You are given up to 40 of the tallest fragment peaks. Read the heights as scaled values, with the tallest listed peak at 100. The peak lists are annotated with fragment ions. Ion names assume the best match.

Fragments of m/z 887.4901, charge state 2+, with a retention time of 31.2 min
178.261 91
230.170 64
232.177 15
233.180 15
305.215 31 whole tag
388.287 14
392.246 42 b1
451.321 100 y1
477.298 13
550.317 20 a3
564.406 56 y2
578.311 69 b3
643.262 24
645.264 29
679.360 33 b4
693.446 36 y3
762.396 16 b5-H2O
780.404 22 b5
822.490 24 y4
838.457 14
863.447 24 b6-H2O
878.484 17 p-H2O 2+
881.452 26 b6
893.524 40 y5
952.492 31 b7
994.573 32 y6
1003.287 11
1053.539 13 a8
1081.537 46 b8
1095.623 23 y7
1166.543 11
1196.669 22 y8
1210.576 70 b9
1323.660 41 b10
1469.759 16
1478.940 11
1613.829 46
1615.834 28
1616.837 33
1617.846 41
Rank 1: (tmtpro)-SGETTTAEEIK(tmtpro), very strong
Elemental formula: C63[13C]14H130N14[15N]4O28
Error: +0.2 ppm
Matched intensity: 64%
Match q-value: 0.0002
From protein: Medium-chain acyl-CoA ligase ACSF2, mitochondrial (Acsf2, Q8VCW8)
Species: Mus musculus
Measured neutral mass: 1772.966 Da

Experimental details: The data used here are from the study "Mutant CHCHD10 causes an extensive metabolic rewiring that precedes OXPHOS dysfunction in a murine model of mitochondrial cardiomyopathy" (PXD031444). The material is from Mus musculus. The proteins underwent trypsin digestion. Acquisition details: instrument Orbitrap Fusion Lumos, fragmentation HCD.